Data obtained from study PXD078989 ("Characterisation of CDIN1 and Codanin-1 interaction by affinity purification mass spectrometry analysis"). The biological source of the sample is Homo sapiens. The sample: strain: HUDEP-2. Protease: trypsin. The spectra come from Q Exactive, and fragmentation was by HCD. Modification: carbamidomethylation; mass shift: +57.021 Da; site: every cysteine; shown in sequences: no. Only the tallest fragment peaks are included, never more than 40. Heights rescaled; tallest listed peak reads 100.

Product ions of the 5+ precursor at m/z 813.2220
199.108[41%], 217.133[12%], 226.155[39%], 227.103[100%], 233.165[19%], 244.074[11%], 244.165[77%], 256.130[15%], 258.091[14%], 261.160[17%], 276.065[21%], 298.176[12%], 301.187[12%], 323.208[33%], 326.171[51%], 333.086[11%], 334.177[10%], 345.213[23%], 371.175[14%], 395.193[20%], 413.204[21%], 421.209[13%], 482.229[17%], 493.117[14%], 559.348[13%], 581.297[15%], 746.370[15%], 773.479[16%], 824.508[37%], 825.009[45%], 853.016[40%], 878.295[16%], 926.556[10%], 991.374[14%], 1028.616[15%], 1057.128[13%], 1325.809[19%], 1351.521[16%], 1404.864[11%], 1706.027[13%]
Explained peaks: no assignments
Proposed peptide: no confident match
Measured neutral mass: 4061.074 Da